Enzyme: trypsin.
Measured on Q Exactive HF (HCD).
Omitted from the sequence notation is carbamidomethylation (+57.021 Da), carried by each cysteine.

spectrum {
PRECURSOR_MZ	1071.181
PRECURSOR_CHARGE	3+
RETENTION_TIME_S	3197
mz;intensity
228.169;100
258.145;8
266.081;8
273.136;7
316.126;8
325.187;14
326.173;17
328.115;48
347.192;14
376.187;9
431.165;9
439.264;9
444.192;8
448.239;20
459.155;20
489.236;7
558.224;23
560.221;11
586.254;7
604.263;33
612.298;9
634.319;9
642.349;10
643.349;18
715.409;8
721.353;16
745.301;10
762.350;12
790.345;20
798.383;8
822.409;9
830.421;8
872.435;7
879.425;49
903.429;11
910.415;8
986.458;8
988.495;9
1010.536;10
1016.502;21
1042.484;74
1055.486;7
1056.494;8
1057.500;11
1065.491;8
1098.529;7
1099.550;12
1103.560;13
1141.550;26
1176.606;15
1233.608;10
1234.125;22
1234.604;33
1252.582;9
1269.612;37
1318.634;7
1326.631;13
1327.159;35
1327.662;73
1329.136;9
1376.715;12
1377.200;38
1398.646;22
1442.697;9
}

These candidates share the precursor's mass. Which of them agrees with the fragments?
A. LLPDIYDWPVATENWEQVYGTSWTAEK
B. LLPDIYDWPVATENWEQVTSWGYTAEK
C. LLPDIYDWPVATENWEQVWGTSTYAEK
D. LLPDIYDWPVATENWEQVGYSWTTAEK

Candidate A.

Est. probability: 0.99
Identified fragments: y2-H2O at 258.145; internal-LPD at 326.173; y3 at 347.192; y4 at 448.239; internal-PDIY at 489.236; internal-PDIYD at 604.263; internal-PVATEN at 612.298; y5 at 634.319; b6 at 715.409; y6 at 721.353; internal-PDIYDW at 790.345; y7 at 822.409; b7 at 830.421; y8 at 879.425; b8 at 1016.502; y9 at 1042.484; prec-NH3^3+ at 1065.491; y19^2+ at 1098.529; y10 at 1141.550; y11-NH3 at 1252.582; y11 at 1269.612; y12 at 1398.646